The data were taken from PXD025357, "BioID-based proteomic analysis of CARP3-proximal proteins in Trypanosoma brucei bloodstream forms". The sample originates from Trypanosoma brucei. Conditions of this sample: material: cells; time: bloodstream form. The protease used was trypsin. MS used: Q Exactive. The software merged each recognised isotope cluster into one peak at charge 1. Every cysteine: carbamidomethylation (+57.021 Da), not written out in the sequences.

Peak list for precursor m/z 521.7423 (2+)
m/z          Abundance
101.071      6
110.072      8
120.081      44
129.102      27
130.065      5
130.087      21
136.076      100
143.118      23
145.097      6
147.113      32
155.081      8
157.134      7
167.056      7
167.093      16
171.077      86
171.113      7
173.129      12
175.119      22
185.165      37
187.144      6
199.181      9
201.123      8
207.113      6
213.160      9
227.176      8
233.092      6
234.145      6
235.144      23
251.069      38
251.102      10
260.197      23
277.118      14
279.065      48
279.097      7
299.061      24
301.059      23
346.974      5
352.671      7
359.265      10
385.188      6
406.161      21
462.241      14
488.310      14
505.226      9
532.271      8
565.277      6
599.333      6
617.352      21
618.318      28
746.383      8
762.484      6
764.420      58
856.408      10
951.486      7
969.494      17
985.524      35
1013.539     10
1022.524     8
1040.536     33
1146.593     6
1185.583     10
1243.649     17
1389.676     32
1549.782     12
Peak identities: [(120.081, "imm(F)"), (129.102, "y1-H2O"), (130.087, "y1-NH3"), (147.113, "y1"), (251.069, "a2"), (260.197, "y2"), (279.065, "b2"), (359.265, "y3"), (406.161, "int. FEE"), (488.310, "y4"), (617.352, "y5"), (764.420, "y6")]
Shortlist:
- DM[+31.9898]FEEVLK, high
PTMs: dioxidation on M2
Chemical formula: C45H71N9O17S
Mass error: +1.1 ppm
Intensity explained: 31%
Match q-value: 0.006
Neutral mass: 1041.470 Da
Residues the ladder does not order: D1-M2